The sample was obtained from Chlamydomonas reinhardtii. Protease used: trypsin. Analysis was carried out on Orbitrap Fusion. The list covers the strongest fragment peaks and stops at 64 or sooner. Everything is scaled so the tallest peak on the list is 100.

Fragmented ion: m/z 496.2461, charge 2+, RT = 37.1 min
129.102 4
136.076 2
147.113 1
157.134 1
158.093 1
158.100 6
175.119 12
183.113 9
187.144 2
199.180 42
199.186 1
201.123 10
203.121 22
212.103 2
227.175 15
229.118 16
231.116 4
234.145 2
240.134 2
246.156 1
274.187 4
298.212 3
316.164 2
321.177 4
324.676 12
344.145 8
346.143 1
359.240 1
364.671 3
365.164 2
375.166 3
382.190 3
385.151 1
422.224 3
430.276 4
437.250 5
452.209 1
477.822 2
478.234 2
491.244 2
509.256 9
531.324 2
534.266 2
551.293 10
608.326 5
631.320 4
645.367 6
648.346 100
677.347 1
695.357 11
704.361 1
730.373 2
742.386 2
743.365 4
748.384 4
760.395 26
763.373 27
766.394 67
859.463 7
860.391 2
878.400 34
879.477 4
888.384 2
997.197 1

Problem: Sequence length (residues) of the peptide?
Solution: 8 residues in total.

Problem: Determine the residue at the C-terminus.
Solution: Arginine, i.e. R.

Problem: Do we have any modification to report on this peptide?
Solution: No, there is none to report.

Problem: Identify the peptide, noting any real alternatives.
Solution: IDDPNYVR (0.99)

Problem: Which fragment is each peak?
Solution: y1+ (175.12), y2+ (274.19), y3+ (437.25), y4+ (551.29), y5+ (648.35), y5++ (324.68), y6+ (763.37), y6++ (382.19), y7+ (878.40), b2+ (229.12), b3+ (344.15), y1-NH3+ (158.09), y4-NH3+ (534.27), y5-NH3+ (631.32), y5-NH3++ (316.16), y7-H2O+ (860.39), a2+ (201.12), PN internal (212.10), PNY internal (375.17), imm. Y (136.08)
Looks chimeric with: LIASVSTSSK (2+, m/z 496.78): y1+ (147.11), b2+ (227.18), y2+ (234.15), b3+ (298.21), y3+ (321.18), y4+ (422.22), y5+ (509.26), y6+ (608.33), y7+ (695.36), y8+ (766.39), y9+ (879.48)